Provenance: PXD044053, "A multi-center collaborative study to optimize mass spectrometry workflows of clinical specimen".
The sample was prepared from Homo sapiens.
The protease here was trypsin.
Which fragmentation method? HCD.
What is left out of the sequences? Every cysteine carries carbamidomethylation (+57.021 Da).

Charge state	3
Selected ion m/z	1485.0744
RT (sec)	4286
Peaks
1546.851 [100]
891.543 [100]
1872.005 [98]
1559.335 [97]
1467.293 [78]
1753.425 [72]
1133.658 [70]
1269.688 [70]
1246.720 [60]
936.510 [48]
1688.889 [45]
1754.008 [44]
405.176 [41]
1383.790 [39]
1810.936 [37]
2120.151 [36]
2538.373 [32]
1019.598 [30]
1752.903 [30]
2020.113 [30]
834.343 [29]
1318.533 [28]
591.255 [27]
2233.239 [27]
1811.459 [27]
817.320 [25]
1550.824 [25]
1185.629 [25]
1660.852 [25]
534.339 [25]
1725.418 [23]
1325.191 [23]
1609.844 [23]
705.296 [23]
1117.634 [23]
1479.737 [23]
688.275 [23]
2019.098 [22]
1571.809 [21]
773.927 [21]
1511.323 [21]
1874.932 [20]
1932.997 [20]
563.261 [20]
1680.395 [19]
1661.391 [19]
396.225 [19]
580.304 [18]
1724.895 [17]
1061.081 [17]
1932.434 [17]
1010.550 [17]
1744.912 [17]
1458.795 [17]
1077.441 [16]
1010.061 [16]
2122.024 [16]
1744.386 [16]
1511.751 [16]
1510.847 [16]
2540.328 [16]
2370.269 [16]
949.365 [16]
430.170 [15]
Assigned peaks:
534.34: y_4
891.54: y_7
1019.60: y_8
1133.66: y_9
1246.72: y_10
1383.79: y_11
1546.85: y_12
773.93: y_12++
1872.01: y_15
936.51: y_15++
2019.10: y_16
1010.06: y_16++
2120.15: y_17
2233.24: y_18
2370.27: y_19
1185.63: y_19++
2538.37: y_21
1269.69: y_21++
1467.29: y_25++
1559.34: y_27++
1609.84: y_28++
1688.89: y_30++
1752.90: y_32++
1874.93: y_34++
405.18: b_4
591.26: b_5
705.30: b_6
834.34: b_7
949.37: b_8
1077.44: b_10
1325.19: y_22-NH3++
1458.80: y_25-NH3++
1550.82: y_27-NH3++
1680.40: y_30-NH3++
1744.39: y_32-NH3++
688.28: b_6-NH3
817.32: b_7-NH3
1318.53: b_13-H2O
563.26: a_5
396.23: int. PGLQ
430.17: int. EWN
580.30: int. PSPGLQ
2020.11: y_16 13C
Proposed sequence: AGFEWNEDGAGTTPSPGLQPAHLTFPLDYHLNQPFIFVLR - 99%
PTMs: none; Chemical formula: C208H298N52O58; Error: +1.0 ppm; Cleavages seen: 22 of 39; Source protein: Pigment epithelium-derived factor (SERPINF1, P36955); Taxon: Homo sapiens; Residues whose order the peaks leave open: A1-E4, G9-A10, G11-T12, P14-S15, P16-Q19, P20-A21, P26-D28, P34-I36, F37-R40